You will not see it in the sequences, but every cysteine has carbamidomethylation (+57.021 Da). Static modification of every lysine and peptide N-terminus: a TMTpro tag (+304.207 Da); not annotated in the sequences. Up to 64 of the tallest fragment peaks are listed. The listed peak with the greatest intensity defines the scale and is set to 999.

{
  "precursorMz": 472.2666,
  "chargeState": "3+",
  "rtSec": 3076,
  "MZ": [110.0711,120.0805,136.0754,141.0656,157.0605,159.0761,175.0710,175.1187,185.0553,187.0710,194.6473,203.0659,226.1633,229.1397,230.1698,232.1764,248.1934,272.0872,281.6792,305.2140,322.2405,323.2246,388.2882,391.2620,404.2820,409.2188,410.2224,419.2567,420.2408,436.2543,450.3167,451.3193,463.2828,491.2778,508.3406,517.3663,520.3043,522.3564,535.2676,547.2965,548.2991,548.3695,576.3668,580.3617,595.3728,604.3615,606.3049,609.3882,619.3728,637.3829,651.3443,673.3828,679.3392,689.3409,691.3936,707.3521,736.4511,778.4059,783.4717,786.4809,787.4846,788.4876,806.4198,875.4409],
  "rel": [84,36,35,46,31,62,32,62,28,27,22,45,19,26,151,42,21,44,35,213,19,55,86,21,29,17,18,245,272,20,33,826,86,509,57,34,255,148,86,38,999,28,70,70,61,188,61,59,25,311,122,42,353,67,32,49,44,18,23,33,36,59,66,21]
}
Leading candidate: NEMVGEK, 99%
Modified residues: only the fixed ones
Chemical formula: C48[13C]14H105N11[15N]4O19S
Monoisotopic mass: 1413.7783 Da
Mass error: -0.2 ppm
Explained intensity: 54%
Bonds covered: 6 of 6
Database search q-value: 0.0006
Organism: Mus musculus
Neutral mass: 1413.778 Da
Marked peaks: 159.0761 internal-GE-CO, 187.0710 internal-GE, 226.1633 y1++, 281.6792 y2-H2O++, 305.2140 cleaved tag, 391.2620 a1+, 419.2567 b1+, 451.3193 y1+, 520.3043 a2+, 548.2991 b2+, 580.3617 y2+, 619.3728 y3-H2O+, 637.3829 y3+, 651.3443 a3+, 679.3392 b3+, 736.4511 y4+, 778.4059 b4+

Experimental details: Sample from Mus musculus. Sample conditions: material: chondrocytes; extract: total protein (unenriched); fraction: 10. Proteins were cut into peptides with trypsin. Instrument used: Orbitrap Fusion Lumos.